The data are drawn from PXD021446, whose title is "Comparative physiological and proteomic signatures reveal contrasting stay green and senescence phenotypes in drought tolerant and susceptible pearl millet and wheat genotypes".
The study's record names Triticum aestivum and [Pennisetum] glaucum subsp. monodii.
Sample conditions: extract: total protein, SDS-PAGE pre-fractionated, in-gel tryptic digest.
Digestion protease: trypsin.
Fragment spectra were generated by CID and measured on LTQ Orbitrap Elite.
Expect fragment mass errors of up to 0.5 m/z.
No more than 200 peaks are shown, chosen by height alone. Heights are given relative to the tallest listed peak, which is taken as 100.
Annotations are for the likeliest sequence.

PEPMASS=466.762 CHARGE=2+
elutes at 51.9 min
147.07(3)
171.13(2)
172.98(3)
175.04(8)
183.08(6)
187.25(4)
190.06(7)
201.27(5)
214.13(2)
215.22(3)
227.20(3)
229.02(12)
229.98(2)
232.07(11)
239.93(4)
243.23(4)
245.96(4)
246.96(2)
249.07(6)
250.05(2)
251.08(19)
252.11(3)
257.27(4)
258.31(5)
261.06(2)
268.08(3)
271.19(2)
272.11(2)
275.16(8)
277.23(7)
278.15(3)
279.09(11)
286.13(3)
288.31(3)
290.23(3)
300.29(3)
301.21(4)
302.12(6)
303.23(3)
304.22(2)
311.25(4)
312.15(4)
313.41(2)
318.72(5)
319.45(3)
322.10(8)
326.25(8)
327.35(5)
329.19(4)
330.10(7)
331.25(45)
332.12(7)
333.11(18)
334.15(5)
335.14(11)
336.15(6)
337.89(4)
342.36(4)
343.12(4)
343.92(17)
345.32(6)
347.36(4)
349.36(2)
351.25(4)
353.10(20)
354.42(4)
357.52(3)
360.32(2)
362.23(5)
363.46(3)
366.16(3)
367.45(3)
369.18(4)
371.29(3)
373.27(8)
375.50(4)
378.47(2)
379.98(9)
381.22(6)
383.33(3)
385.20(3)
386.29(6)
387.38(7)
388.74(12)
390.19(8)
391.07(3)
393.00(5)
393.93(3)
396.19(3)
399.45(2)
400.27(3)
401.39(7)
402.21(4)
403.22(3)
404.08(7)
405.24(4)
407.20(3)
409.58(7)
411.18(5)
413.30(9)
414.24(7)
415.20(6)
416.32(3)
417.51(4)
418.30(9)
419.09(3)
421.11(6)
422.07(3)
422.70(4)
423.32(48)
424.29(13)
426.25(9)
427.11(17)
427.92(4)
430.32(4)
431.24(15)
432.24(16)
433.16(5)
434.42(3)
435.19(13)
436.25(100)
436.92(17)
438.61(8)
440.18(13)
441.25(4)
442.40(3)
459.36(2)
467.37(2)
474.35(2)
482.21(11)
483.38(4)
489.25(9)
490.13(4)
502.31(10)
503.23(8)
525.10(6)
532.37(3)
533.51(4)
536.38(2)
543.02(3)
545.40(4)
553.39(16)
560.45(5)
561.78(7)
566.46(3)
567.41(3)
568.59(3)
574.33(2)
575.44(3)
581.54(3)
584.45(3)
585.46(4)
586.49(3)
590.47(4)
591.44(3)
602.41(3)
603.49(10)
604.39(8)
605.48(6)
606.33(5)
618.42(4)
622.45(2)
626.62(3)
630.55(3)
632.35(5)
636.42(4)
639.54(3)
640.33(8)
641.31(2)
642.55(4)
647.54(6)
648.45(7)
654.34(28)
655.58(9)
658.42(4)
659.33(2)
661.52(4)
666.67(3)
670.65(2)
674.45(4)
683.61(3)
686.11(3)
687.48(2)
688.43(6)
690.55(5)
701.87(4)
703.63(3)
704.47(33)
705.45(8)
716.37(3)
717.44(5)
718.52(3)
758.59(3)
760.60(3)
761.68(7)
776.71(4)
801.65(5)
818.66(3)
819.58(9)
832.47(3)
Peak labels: y1 = 175.04; y2 = 232.07; y3 = 331.25; y4 = 502.31; y5 = 603.49; y6 = 704.47; y7 = 819.58; b2 = 229.02; b4 = 431.24; b3-H2O = 312.15; b4-H2O = 413.30; y6 isotope = 705.45
Ranking:
1. IDTTK[Carbamyl]VGR (90%)
PTMs: carbamylation on K5
Chemical formula: C38H69N13O14
Monoisotopic mass: 931.5087 Da
Intensity explained: 13%
Backbone bonds with an ion: 7 of 7
Observed mass: 931.509 Da
Residues whose order the peaks leave open: none